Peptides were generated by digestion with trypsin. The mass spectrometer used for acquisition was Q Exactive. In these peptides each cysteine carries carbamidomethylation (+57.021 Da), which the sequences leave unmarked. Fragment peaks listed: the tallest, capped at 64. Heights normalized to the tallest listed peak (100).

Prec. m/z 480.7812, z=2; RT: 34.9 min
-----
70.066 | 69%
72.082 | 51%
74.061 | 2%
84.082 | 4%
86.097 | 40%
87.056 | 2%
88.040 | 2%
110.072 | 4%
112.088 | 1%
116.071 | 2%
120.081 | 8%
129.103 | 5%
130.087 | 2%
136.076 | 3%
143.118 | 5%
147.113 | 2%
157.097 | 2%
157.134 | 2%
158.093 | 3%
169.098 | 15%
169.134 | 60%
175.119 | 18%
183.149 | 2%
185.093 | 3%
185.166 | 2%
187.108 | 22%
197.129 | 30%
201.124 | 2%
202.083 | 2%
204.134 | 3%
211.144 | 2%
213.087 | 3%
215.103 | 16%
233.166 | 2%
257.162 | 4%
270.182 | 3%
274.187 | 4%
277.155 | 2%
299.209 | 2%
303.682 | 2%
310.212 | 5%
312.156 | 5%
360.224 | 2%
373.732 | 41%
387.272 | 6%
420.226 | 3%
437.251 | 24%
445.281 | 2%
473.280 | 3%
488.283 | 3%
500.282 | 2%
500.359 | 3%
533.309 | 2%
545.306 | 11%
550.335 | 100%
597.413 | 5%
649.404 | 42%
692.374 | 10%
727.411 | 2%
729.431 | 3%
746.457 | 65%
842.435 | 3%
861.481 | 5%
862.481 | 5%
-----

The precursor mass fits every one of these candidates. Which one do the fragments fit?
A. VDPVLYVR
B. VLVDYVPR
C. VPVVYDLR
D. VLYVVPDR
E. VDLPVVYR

Answer: A
Matching b and y ions: 10 for A, 2 for B, 3 for C, 2 for D and 6 for E.

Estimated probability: 99%
Marked peaks:
imm P: 70.066
imm V: 72.082
imm L/I: 86.097
imm D: 88.040
imm R-NH3: 112.088
imm Y: 136.076
y1-NH3+: 158.093
int. PV-CO: 169.134
y1+: 175.119
int. DP-CO: 185.093
a2+: 187.108
int. PV: 197.129
int. DP: 213.087
b2+: 215.103
y2-NH3+: 257.162
y2+: 274.187
int. LY: 277.155
int. PVL: 310.212
b3+: 312.156
y6++: 373.732
y3-NH3+: 420.226
y3+: 437.251
int. PVLY: 473.280
y4-NH3+: 533.309
y4+: 550.335
y5+: 649.404
y6-NH3+: 729.431
y6+: 746.457
y7+: 861.481
Looks chimeric with: VGLFGGAGVGK, charge 2, m/z 481.28; its peaks: y1+ 147.113, b2+ 157.097, y2+ 204.134, b3+ 270.182, y4+ 360.224, y6+ 488.283, y7+ 545.306, y8+ 692.374, y10+ 862.481